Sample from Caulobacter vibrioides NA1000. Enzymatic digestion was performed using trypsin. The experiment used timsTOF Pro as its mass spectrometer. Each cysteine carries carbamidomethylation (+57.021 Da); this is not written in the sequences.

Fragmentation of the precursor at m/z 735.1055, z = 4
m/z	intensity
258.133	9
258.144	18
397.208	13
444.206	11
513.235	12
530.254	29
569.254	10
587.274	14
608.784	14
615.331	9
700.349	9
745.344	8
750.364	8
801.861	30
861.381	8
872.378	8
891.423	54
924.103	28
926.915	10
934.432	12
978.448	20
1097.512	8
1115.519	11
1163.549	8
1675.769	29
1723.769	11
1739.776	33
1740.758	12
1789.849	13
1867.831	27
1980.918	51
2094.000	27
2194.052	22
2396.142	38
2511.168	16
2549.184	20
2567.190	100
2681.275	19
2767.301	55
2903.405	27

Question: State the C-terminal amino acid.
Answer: R, that is, arginine.

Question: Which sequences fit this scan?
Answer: AVSLGDAETLIQHPASMTHSPYTPEER, 0.99

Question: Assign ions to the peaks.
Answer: 258.144 b3, 513.235 y4-NH3, 530.254 y4, 608.784 y10^2, 801.861 y14^2, 861.381 y15-H2O^2, 891.423 y7, 934.432 y16^2, 978.448 y8, 1097.512 y9-H2O, 1115.519 y9, 1739.776 y15, 1867.831 y16, 1980.918 y17, 2094.000 y18, 2549.184 y23-H2O, 2567.190 y23, 2767.301 y25

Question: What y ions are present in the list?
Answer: y4, y7, y8, y9, y10, y14, y15, y16, y17, y18, y23 and y25.

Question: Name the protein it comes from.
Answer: L-methionine gamma-lyase (CCNA_03271, A0A0H3CCV9), residues 336 to 362.

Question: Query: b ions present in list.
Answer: b3.